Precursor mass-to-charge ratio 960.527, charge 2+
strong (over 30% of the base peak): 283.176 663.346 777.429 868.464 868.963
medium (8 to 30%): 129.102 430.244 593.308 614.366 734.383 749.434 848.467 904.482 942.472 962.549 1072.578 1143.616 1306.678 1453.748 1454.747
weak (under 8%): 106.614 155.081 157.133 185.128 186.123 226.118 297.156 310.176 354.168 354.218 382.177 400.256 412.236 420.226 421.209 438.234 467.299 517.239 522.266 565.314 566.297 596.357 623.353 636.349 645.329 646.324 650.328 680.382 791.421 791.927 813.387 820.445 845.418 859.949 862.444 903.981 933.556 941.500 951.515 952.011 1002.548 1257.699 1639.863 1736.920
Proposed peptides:
  LAPGKFYALPQAPQQYK, 99%
PTMs: none
Elemental formula: C92H138N22O23
Theoretical neutral mass: 1919.0305 Da
Share of listed intensity explained: 91%
Cleavages seen: 13 of 16
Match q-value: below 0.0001
Protein match: Aspartate--tRNA(Asp/Asn) ligase (aspS, B2UKU7)
Protein positions: 191-207
Organism: Akkermansia muciniphila
Residues the ladder does not order: P3-G4, L9-P10, Y16-K17
Explained peaks:
ion	m/z
b7	777.429
y15²⁺+i	868.963
y15²⁺	868.464
PGK internal	283.176
y5	663.346
y9	1072.578
y10	1143.616
y11	1306.678
y12+i	1454.747
y1-H2O	129.102
y12	1453.748
PGKF internal	430.244
y6	734.383
PGKFY internal	593.308
b6	614.366
b8	848.467
y8-NH3	942.472
y16²⁺+i	904.482
a7	749.434
y16²⁺	903.981
GK internal	186.123
y2	310.176
PQAPQQ internal	650.328
b12	1257.699
y3	438.234
b6-H2O	596.357
PQ internal	226.118
y13²⁺+i	791.927
a2	157.133
parent-NH3²⁺	952.011
y13²⁺	791.421
y15-NH3²⁺	859.949
PQQY internal	517.239
PQA internal	297.156
b2	185.128
y5-NH3	646.324
y7	862.444
FYA internal	382.177
y3-NH3	421.209
parent-H2O²⁺	951.515
PG internal	155.081
b5	467.299
y3-H2O	420.226
PQAPQ internal	522.266
y4	566.297
y7-NH3	845.418
y11-NH3²⁺	645.329

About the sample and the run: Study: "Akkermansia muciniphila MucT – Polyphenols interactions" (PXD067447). Organism(s): Akkermansia muciniphila ATCC BAA-835. Sample conditions: strain: MucT (ATCC BAA-835); material: cells; medium: basal medium; treatment: vehicle control; time: 12 h. Proteolysis was carried out with trypsin. For these measurements the instrument was Orbitrap Exploris 480 and fragmentation was done by HCD.